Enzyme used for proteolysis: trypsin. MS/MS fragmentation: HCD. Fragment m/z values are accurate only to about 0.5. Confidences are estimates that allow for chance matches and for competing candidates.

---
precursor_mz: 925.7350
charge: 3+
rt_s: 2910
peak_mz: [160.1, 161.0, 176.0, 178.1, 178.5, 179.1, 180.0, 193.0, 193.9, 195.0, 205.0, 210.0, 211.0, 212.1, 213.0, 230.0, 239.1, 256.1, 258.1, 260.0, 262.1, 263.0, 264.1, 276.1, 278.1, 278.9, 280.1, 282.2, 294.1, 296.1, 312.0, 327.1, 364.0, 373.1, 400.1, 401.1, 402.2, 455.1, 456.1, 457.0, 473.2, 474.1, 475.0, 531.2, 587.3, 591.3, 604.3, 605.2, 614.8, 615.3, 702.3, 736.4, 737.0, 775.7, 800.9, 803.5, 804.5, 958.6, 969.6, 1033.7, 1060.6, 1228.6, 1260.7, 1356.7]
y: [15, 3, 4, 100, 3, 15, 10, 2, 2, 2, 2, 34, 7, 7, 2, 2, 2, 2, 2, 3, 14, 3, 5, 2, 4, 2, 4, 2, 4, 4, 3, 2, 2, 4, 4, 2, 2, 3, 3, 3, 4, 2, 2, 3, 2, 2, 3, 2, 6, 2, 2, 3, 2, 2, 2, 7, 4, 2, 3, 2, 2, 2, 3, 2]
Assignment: VRPANHGAPC(+57.02)PALEEEAPC(+57.02)DPDNC(+57.02)V 90%
Elemental formula: C113H175N35O41S3
Matched intensity: 13%
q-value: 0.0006
Observed mass: 2774.183 Da
Residues whose order the peaks leave open: V1-R2, P3-A8, P9-C10, P11-A12, L13-D20, P21-N23, C24-V25
Marked peaks:
b2-NH3: 239.1
b2: 256.1
y2-H2O: 260.0
y2: 278.1
b8(2+): 402.2
y5-NH3: 587.3
y5: 604.3
b12(2+): 614.8
y6-NH3: 702.3
b8: 803.5
b8 13C: 804.5
b10: 1060.6
b12: 1228.6
y23(2+): 1260.7